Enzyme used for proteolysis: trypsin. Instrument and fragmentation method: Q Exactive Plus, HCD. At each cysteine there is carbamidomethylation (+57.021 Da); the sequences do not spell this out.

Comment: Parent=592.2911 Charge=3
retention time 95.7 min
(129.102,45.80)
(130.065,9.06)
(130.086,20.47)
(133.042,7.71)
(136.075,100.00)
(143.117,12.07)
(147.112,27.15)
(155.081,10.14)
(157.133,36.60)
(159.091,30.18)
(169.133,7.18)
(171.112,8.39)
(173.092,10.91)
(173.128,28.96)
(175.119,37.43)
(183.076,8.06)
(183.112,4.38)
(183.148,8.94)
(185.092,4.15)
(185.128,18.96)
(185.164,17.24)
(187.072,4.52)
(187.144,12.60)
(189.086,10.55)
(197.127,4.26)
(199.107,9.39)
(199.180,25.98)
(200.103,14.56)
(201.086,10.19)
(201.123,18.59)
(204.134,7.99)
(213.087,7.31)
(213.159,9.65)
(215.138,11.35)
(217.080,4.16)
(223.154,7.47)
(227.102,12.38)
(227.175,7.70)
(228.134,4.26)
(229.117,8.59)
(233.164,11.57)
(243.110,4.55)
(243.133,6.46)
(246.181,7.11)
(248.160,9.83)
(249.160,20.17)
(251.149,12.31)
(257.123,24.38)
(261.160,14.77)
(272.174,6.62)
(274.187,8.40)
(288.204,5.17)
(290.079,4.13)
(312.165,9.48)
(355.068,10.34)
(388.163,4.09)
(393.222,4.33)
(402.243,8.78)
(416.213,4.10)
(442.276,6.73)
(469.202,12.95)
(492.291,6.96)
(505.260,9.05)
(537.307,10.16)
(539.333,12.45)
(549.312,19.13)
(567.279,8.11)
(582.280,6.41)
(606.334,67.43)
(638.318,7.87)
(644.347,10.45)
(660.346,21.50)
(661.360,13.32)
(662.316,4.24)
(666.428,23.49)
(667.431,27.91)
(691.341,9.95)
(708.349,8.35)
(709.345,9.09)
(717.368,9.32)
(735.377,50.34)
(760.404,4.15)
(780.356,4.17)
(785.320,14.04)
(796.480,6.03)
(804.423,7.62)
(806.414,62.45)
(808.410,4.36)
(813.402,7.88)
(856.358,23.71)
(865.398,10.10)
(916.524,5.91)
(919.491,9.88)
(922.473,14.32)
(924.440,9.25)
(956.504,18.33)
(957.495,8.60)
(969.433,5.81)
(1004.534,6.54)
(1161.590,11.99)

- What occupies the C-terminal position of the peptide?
  Arginine, R.

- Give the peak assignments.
  y1 +R (175.12); y2 +V (274.19); y3 +Q (402.24); y4 +F (549.31); y5 +G (606.33); y6 +E (735.38); y7 +A (806.41); y8 +L (919.49); y12 (1161.59); b2 +AQ (200.10); b3 +G (257.12); b4 +M (388.16); b9 (785.32); b10 +A (856.36); b11 +L (969.43); y6-H2O (717.37); b2-NH3 (183.08); internal GGGA (243.11); internal PEGGGA (469.20)

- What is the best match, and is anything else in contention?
  1. AQGMPEGGGALAEGFQVR 0.99

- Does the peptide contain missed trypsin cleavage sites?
  None present.

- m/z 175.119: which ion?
  The ion y1 accounts for m/z 175.119: the last residue (R), charge 1+.